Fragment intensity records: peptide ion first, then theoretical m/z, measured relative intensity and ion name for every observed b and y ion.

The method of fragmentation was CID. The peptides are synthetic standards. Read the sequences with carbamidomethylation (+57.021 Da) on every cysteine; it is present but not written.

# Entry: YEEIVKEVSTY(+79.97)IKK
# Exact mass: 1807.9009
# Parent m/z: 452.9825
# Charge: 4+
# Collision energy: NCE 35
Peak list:
{130.10, 10} <y3 3+>; {147.11, 45} <y1>; {194.65, 18} <y3 2+>; {244.79, 9} <y5 3+>; {273.81, 3} <y6 3+>; {275.21, 21} <y2>
{293.11, 49} <b2>; {306.83, 5} <y7 3+>; {316.16, 26} <y4 2+>; {349.84, 10} <y8 3+>; {366.69, 40} <y5 2+>; {388.29, 52} <y3>
{392.54, 46} <y9 3+>; {410.20, 83} <y6 2+>; {422.16, 52} <b3>; {425.56, 100} <y10 3+>; {446.23, 21} <b7 2+>; {459.74, 15} <y7 2+>
{463.26, 27} <y11 3+>; {495.76, 6} <b8 2+>; {506.27, 62} <y12 3+>; {524.26, 24} <y8 2+>; {535.24, 19} <b4>; {539.28, 16} <b9 2+>
{549.29, 61} <y13 3+>; {554.94, 8} <b13 3+>; {588.31, 58} <y9 2+>; {589.80, 8} <b10 2+>; {631.32, 79} <y4>; {634.31, 20} <b5>
{637.84, 58} <y10 2+>; {694.38, 38} <y11 2+>; {711.32, 11} <b11 2+>; {732.37, 36} <y5>; {758.90, 31} <y12 2+>; {762.40, 3} <b6>
{767.86, 8} <b12 2+>; {819.40, 31} <y6>; {891.45, 9} <b7>; {918.47, 3} <y7>; {990.51, 4} <b8>; {1178.59, 1} <b10>
{1421.62, 1} <b11>

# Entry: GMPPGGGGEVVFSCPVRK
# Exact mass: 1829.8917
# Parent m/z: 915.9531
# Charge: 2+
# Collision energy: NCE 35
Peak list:
{659.37, 1} <y5>; {724.87, 2} <y14 2+>; {746.40, 1} <y6>; {773.40, 2} <y15 2+>; {821.92, 100} <y16 2+>; {887.44, 2} <y17 2+>
{893.47, 3} <y7>; {938.44, 1} <b11>; {992.53, 2} <y8>; {1091.60, 1} <y9>; {1545.78, 2} <y15>

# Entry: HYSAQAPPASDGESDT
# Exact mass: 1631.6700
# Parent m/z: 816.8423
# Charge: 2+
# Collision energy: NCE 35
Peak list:
{301.13, 2} <b2>; {322.12, 2} <y3>; {459.20, 2} <b4>; {508.19, 2} <y5>; {587.26, 12} <b5>; {591.76, 1} <b12 2+>
{623.22, 4} <y6>; {658.29, 100} <b6>; {699.80, 9} <b14 2+>; {710.25, 16} <y7>; {755.35, 14} <b7>; {757.31, 9} <b15 2+>
{781.28, 8} <y8>; {878.34, 7} <y9>; {923.44, 11} <b9>; {975.39, 84} <y10>; {1010.47, 6} <b10>; {1046.43, 11} <y11>
{1125.50, 4} <b11>; {1174.49, 2} <y12>; {1182.52, 2} <b12>; {1245.52, 1} <y13>; {1311.56, 5} <b13>

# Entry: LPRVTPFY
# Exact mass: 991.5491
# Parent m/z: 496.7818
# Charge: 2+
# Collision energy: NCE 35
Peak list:
{182.08, 37} <y1>; {211.14, 3} <b2>; {329.15, 4} <y2>; {332.71, 8} <b6 2+>; {367.25, 4} <b3>; {406.24, 52} <b7 2+>
{426.20, 54} <y3>; {440.24, 7} <y7 2+>; {466.31, 5} <b4>; {527.25, 3} <y4>; {567.36, 66} <b5>; {626.32, 1} <y5>
{664.41, 1} <b6>; {782.42, 2} <y6>; {811.48, 100} <b7>; {879.47, 3} <y7>

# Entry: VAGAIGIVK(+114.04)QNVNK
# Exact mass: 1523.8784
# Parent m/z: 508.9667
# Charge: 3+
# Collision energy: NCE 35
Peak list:
{171.11, 8} <b2>; {228.13, 2} <b3>; {261.16, 4} <y2>; {299.17, 3} <b4>; {412.26, 4} <b5>; {422.74, 3} <y6 2+>
{462.29, 1} <b9 2+>; {469.28, 2} <b6>; {472.27, 5} <y7 2+>; {474.27, 3} <y4>; {528.81, 3} <y8 2+>; {557.32, 17} <y9 2+>
{582.36, 4} <b7>; {583.34, 2} <b11 2+>; {602.33, 4} <y5>; {613.86, 17} <y10 2+>; {632.87, 2} <b12 2+>; {649.38, 4} <y11 2+>
{677.89, 100} <y12 2+>; {681.43, 2} <b8>; {689.89, 2} <b13 2+>; {713.41, 31} <y13 2+>; {844.46, 3} <y6>; {943.53, 2} <y7>

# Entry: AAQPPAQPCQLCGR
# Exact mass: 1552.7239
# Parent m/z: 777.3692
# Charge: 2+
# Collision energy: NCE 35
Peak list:
{505.26, 2} <y4>; {536.28, 1} <b6>; {633.31, 1} <y5>; {642.30, 100} <y11 2+>; {664.34, 10} <b7>; {706.33, 6} <y12 2+>
{890.40, 18} <y7>; {1018.46, 3} <y8>; {1162.57, 1} <b11>; {1186.55, 3} <y10>; {1283.60, 11} <y11>

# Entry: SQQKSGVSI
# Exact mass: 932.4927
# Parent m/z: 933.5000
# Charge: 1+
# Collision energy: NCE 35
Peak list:
{344.16, 9} <b3>; {472.25, 7} <b4>; {559.28, 15} <b5>; {590.35, 15} <y6>; {616.30, 7} <b6>; {715.37, 100} <b7>
{718.41, 9} <y7>; {802.41, 29} <b8>

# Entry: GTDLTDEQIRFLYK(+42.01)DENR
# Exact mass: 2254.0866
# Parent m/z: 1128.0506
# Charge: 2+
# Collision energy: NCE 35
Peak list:
{418.20, 14} <y3>; {533.23, 4} <y4>; {695.35, 1} <b12 2+>; {703.34, 3} <y5>; {762.40, 14} <y11 2+>; {776.89, 1} <b13 2+>
{826.92, 46} <y12 2+>; {866.40, 10} <y6>; {884.44, 4} <y13 2+>; {934.96, 5} <y14 2+>; {973.45, 1} <b9>; {979.48, 5} <y7>
{983.97, 3} <b16 2+>; {991.50, 100} <y15 2+>; {1040.99, 1} <b17 2+>; {1049.02, 4} <y16 2+>; {1276.62, 2} <b11>; {1389.70, 5} <b12>
{1552.76, 3} <b13>; {1722.87, 2} <b14>; {1837.90, 22} <b15>; {1966.94, 4} <b16>

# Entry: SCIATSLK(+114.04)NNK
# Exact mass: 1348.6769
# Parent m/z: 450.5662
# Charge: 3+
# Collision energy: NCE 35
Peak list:
{147.11, 1} <y1>; {248.07, 39} <b2>; {261.16, 10} <y2>; {309.17, 1} <y4 2+>; {361.15, 12} <b3>; {365.71, 3} <y5 2+>
{375.20, 6} <y3>; {409.23, 13} <y6 2+>; {432.19, 98} <b4>; {459.75, 7} <y7 2+>; {488.25, 4} <b8 2+>; {495.27, 47} <y8 2+>
{533.24, 4} <b5>; {545.27, 8} <b9 2+>; {551.81, 100} <y9 2+>; {602.29, 6} <b10 2+>; {617.34, 15} <y4>; {620.27, 2} <b6>
{631.83, 7} <y10 2+>; {730.42, 3} <y5>; {733.35, 1} <b7>; {817.45, 3} <y6>; {918.50, 1} <y7>

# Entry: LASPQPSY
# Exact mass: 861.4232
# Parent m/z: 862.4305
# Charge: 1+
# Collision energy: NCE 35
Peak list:
{269.11, 2} <y2>; {366.17, 56} <y3>; {369.21, 2} <b4>; {494.22, 4} <y4>; {497.27, 43} <b5>; {591.28, 100} <y5>
{594.32, 3} <b6>; {678.31, 56} <y6>; {681.36, 31} <b7>; {749.35, 2} <y7>

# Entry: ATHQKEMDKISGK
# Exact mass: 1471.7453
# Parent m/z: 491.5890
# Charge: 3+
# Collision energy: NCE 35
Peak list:
{173.09, 5} <b2>; {204.13, 2} <y2>; {266.68, 14} <y5 2+>; {291.17, 10} <y3>; {310.15, 7} <b3>; {324.19, 5} <y6 2+>
{348.18, 7} <b6 2+>; {389.71, 24} <y7 2+>; {404.25, 21} <y4>; {413.70, 10} <b7 2+>; {438.21, 10} <b4>; {454.23, 12} <y8 2+>
{471.21, 76} <b8 2+>; {518.28, 14} <y9 2+>; {532.35, 21} <y5>; {535.26, 10} <b9 2+>; {566.30, 7} <b5>; {582.31, 36} <y10 2+>
{591.80, 14} <b10 2+>; {635.32, 7} <b11 2+>; {647.37, 17} <y6>; {650.84, 100} <y11 2+>; {663.83, 31} <b12 2+>; {695.35, 5} <b6>
{701.36, 7} <y12 2+>; {778.41, 10} <y7>; {907.46, 5} <y8>; {941.41, 5} <b8>; {1035.55, 2} <y9>

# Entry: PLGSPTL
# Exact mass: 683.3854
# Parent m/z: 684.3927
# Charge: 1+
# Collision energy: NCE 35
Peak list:
{211.14, 8} <b2>; {233.15, 7} <y2>; {268.17, 9} <b3>; {330.20, 100} <y3>; {355.20, 76} <b4>; {417.23, 14} <y4>
{452.25, 11} <b5>; {474.26, 13} <y5>; {553.30, 25} <b6>; {587.34, 12} <y6>

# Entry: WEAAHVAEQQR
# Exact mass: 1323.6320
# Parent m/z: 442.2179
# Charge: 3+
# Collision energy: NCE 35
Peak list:
{175.12, 1} <y1>; {216.12, 3} <y3 2+>; {280.64, 1} <y4 2+>; {298.13, 3} <b5 2+>; {303.18, 2} <y2>; {316.13, 12} <b2>
{347.67, 5} <b6 2+>; {365.70, 12} <y6 2+>; {383.19, 3} <b7 2+>; {387.17, 1} <b3>; {431.24, 100} <y3>; {434.23, 5} <y7 2+>
{469.74, 5} <y8 2+>; {505.26, 78} <y9 2+>; {560.28, 32} <y4>; {569.78, 48} <y10 2+>; {595.26, 5} <b5>; {631.32, 20} <y5>
{730.38, 5} <y6>